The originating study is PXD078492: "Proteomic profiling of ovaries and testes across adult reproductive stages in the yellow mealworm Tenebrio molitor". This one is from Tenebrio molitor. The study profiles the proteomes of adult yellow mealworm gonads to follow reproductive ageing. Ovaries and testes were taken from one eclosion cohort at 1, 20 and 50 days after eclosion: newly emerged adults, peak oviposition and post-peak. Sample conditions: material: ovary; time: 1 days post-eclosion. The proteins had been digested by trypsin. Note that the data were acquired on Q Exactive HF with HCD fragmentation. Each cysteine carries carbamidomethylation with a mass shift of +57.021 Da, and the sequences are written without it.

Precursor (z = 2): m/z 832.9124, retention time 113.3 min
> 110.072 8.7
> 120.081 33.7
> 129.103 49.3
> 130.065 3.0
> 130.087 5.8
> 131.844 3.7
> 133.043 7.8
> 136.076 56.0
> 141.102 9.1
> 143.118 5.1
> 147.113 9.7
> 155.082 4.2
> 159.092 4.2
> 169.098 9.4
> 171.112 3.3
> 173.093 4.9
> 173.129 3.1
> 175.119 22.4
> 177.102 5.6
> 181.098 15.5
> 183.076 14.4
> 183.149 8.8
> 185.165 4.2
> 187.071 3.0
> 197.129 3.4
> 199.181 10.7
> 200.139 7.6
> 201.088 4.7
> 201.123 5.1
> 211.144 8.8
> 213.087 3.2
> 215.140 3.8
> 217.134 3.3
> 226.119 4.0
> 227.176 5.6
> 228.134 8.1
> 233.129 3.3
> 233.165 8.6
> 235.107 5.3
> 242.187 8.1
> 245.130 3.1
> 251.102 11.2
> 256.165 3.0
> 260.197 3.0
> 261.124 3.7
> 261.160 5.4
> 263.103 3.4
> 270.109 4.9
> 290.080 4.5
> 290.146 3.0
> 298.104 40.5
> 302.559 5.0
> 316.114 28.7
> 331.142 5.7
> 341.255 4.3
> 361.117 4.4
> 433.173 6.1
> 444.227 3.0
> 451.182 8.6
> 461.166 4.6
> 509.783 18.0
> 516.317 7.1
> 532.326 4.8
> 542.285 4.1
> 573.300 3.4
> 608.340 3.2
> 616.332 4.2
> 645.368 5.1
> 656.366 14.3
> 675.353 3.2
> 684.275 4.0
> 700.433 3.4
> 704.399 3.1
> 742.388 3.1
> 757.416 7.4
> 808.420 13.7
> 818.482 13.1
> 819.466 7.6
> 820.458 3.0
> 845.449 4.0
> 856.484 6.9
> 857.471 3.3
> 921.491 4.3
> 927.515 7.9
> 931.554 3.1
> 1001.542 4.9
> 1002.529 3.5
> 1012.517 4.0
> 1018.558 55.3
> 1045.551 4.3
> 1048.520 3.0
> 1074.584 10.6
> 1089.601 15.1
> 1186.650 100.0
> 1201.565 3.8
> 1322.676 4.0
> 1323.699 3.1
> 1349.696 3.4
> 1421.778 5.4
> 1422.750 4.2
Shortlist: {"EADYPAPLYELIDR": "secure"}
Chemical formula: C76H113N17O25 | Theoretical neutral mass: 1663.8094 Da | Mass error: +0.5 ppm | Intensity explained: 51% | Cleavages seen: 11 of 13 | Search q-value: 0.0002 | Protein match: GH18 domain-containing protein (GEV33_010561, A0A8J6HD61) | Position in protein: 249-262 | Species: Tenebrio molitor | Observed mass: 1663.810 Da | Residues whose order the peaks leave open: E1-A2
Peak annotations: 136.08 immonium Y | 141.10 PA-CO internal | 169.10 PA internal | 173.09 a2 | 175.12 y1 | 183.08 b2-H2O | 183.15 PL-CO internal | 187.07 AD internal | 199.18 LI-CO internal | 201.09 b2 | 211.14 PL internal | 227.18 LI internal | 233.13 YP-CO internal | 261.12 YP internal | 290.15 y2 | 298.10 b3-H2O | 316.11 b3 | 461.17 b4-H2O | 509.78 y8^2 | 516.32 y4 | 616.33 PLYEL internal | 645.37 y5 | 675.35 y11^2 | 808.42 y6 | 921.49 y7 | 1001.54 y8-NH3 | 1018.56 y8 | 1089.60 y9 | 1186.65 y10 | 1349.70 y11